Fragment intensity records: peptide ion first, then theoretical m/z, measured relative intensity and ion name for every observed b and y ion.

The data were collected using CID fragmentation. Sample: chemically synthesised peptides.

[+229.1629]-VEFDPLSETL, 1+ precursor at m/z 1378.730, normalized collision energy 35
458.281, 100 = b2
605.350, 80 = b3
659.361, 30 = y6
720.377, 999 = b4
774.388, 10 = y7
817.429, 30 = b5
930.513, 70 = b6
1017.545, 30 = b7
1146.588, 70 = b8
1247.636, 30 = b9

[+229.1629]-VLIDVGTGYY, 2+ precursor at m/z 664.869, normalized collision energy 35
329.239, 105 = b1
345.145, 158 = y2
402.166, 105 = y3
442.323, 53 = b2
503.214, 105 = y4
555.407, 237 = b3
560.235, 710 = y5
659.304, 26 = y6
670.434, 131 = b4
769.502, 421 = b5
774.330, 158 = y7
826.524, 158 = b6
887.415, 53 = y8
927.571, 263 = b7
984.593, 999 = b8
1000.499, 53 = y9
1147.656, 131 = b9

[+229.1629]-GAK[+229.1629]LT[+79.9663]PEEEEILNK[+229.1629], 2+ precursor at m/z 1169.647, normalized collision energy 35
376.276, 30 = y1
490.319, 50 = y2
603.403, 50 = y3
715.487, 90 = b3
716.487, 60 = y4
828.571, 110 = b4
845.529, 50 = y5
924.992, 20 = b12++
974.572, 70 = y6
982.013, 20 = b13++
991.037, 20 = y12++
1009.585, 10 = b5
1026.555, 10 = y13++
1103.615, 90 = y7
1106.638, 310 = b6
1235.680, 30 = b7
1329.710, 999 = y9
1364.723, 20 = b8
1493.765, 30 = b9
1510.724, 10 = y10
1622.808, 20 = b10
1623.808, 20 = y11
1735.892, 20 = b11
1848.976, 20 = b12
1963.019, 10 = b13

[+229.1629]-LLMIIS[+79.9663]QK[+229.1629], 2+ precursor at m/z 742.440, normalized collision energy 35
343.254, 999 = b1
376.276, 280 = y1
456.338, 380 = b2
504.334, 589 = y2
514.774, 20 = y6++
571.316, 20 = y7++
587.379, 539 = b3
671.333, 280 = y3
700.463, 629 = b4
784.417, 60 = y4
813.547, 380 = b5
897.501, 110 = y5
1028.541, 170 = y6
1108.604, 30 = b7
1141.625, 100 = y7

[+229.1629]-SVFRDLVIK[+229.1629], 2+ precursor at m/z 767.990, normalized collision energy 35
317.202, 50 = b1
376.276, 629 = y1
416.271, 80 = b2
417.737, 40 = b5++
474.279, 30 = b6++
489.360, 380 = y2
523.813, 110 = b7++
560.358, 40 = y7++
563.339, 80 = b3
580.355, 160 = b8++
588.428, 140 = y3
609.892, 50 = y8++
701.512, 999 = y4
719.440, 260 = b4
816.539, 370 = y5
834.467, 809 = b5
947.551, 80 = b6
972.640, 40 = y6
1046.620, 290 = b7
1119.709, 70 = y7
1159.704, 500 = b8
1218.777, 30 = y8

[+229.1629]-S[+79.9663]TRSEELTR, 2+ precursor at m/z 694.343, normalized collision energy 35
276.167, 80 = y2
367.688, 30 = y6++
371.178, 30 = b4++
389.251, 260 = y3
397.169, 50 = b1
445.738, 20 = y7++
496.262, 80 = y8++
498.216, 10 = b2
500.221, 90 = b6++
518.293, 320 = y4
556.763, 50 = b7++
607.287, 30 = b8++
647.336, 999 = y5
654.317, 460 = b3
734.368, 70 = y6
741.349, 40 = b4
870.392, 140 = b5
890.469, 40 = y7
991.517, 140 = y8
999.435, 110 = b6
1112.519, 10 = b7
1213.566, 20 = b8

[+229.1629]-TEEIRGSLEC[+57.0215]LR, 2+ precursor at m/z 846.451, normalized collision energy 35
288.203, 91 = y2
331.218, 272 = b1
448.234, 908 = y3
458.258, 182 = b6++
460.260, 272 = b2
501.775, 91 = b7++
552.303, 363 = y9++
589.303, 908 = b3
616.824, 726 = y10++
681.346, 272 = y11++
690.360, 91 = y5
702.387, 272 = b4
702.853, 363 = b10++
759.395, 999 = b11++
777.392, 545 = y6
834.414, 726 = y7
858.488, 182 = b5
915.510, 91 = b6
990.515, 272 = y8
1103.599, 545 = y9
1232.642, 272 = y10
1244.668, 999 = b9
1517.783, 726 = b11

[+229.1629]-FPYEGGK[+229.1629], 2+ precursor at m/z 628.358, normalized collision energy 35
376.276, 40 = y1
377.239, 390 = b1
433.297, 20 = y2
474.291, 20 = b2
490.319, 190 = y3
637.355, 20 = b3
766.397, 110 = b4
782.425, 40 = y5
823.419, 10 = b5
879.477, 999 = y6
880.440, 220 = b6

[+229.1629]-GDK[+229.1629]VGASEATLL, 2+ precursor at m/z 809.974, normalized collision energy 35
402.219, 120 = b2
493.805, 40 = b6++
537.321, 30 = b7++
601.843, 340 = b8++
637.361, 440 = b9++
666.882, 40 = y11++
687.885, 999 = b10++
744.427, 649 = b11++
759.477, 40 = b3
761.404, 10 = y8
858.545, 40 = b4
915.566, 10 = b5
986.604, 30 = b6
1073.635, 10 = b7
1202.678, 20 = b8
1217.730, 90 = y10
1273.715, 20 = b9

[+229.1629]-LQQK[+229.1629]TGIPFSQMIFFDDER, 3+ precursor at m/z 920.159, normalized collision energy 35
304.162, 180 = y2
343.254, 50 = b1
419.188, 70 = y3
471.313, 40 = b2
478.818, 50 = b4++
529.342, 120 = b5++
534.215, 30 = y4
536.742, 30 = y8++
557.853, 390 = b6++
599.371, 70 = b3
600.771, 619 = y9++
614.395, 999 = b7++
662.921, 30 = b8++
681.284, 70 = y5
736.456, 130 = b9++
766.348, 130 = y12++
779.971, 40 = b10++
822.890, 20 = y13++
828.352, 190 = y6
844.001, 270 = b11++
851.401, 20 = y14++
901.925, 30 = y15++
909.521, 120 = b12++
941.436, 140 = y7
956.629, 20 = b4
966.063, 190 = b13++
1039.597, 210 = b14++
1057.677, 30 = b5
1072.477, 130 = y8
1080.553, 30 = y16++
1113.131, 80 = b15++
1114.698, 70 = b6
1144.583, 50 = y17++
1170.645, 240 = b16++
1200.535, 150 = y9
1208.612, 90 = y18++
1227.782, 709 = b7
1287.567, 120 = y10
1292.680, 120 = b18++
1434.636, 30 = y11
1471.904, 20 = b9
1531.689, 480 = y12
1701.794, 10 = y14

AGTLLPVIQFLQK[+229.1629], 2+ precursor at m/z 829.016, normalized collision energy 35
343.198, 70 = b4
376.276, 340 = y1
456.282, 190 = b5
503.318, 30 = y6++
504.334, 170 = y2
553.334, 20 = b6
601.379, 210 = y8++
617.418, 150 = y3
652.403, 60 = b7
657.921, 110 = y9++
714.463, 60 = y10++
764.487, 200 = y4
765.487, 200 = b8
793.498, 100 = y12++
892.545, 160 = y5
893.545, 160 = b9
1005.629, 120 = y6
1040.614, 50 = b10
1104.698, 20 = y7
1153.698, 50 = b11
1201.751, 999 = y8
1281.757, 50 = b12
1314.835, 30 = y9

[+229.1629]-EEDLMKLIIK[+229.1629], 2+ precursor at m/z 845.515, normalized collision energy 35
359.213, 32 = b1
376.276, 999 = y1
488.255, 95 = b2
489.360, 729 = y2
544.377, 16 = y7++
544.797, 270 = b7++
601.891, 301 = y8++
602.444, 602 = y3
603.282, 174 = b3
657.881, 48 = b9++
715.528, 48 = y4
716.366, 63 = b4
847.407, 48 = b5
975.502, 16 = b6
1087.747, 682 = y7
1088.586, 745 = b7
1201.670, 571 = b8
1202.774, 206 = y8
1314.754, 619 = b9
1331.817, 111 = y9

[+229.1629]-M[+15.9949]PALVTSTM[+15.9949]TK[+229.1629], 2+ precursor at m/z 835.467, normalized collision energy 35
377.206, 666 = b1
757.448, 333 = b5
812.439, 333 = y5
913.486, 666 = y6
1293.729, 999 = y10
1294.658, 333 = b10